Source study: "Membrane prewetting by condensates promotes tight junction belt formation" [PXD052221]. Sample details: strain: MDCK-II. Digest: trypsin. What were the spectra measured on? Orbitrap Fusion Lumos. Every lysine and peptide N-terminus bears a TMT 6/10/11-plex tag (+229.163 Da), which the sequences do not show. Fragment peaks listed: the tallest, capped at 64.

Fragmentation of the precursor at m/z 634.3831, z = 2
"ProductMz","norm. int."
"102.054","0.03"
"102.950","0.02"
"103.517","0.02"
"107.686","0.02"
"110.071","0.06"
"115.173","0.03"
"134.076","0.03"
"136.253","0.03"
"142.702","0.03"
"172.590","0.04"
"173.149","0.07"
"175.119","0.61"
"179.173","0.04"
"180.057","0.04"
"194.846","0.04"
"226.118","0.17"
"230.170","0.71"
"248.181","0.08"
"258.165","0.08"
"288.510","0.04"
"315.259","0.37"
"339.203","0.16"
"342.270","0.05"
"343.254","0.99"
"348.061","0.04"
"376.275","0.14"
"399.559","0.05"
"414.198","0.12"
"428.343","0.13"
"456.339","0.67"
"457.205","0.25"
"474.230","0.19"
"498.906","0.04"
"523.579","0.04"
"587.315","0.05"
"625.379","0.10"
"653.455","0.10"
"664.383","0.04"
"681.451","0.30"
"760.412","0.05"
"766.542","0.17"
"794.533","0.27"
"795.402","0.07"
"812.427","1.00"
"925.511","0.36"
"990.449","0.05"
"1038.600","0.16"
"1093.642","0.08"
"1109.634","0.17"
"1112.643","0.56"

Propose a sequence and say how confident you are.
  LLPQLPSDR (near certain)

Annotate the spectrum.
175.119 -> y1+, 226.118 -> internal-PQ, 230.170 -> intact tag, 315.259 -> a1+, 339.203 -> internal-LPQ, 343.254 -> b1+, 428.343 -> a2+, 456.339 -> b2+, 457.205 -> y4-NH3+, 474.230 -> y4+, 587.315 -> y5+, 625.379 -> prec-H2O++, 653.455 -> a4+, 681.451 -> b4+, 766.542 -> a5+, 794.533 -> b5+, 795.402 -> y7-NH3+, 812.427 -> y7+, 925.511 -> y8+, 1093.642 -> b8+

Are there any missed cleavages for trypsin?
None.

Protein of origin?
Centrosomal protein 170B (CEP170B, A0A8I3S2V2), residues 817 to 825 (not unique: other genes encoding it, 2).

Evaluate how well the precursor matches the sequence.
Calc. m/z 634.3822, error +1.4 ppm.

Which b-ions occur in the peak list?
b1, b2, b4, b5 and b8.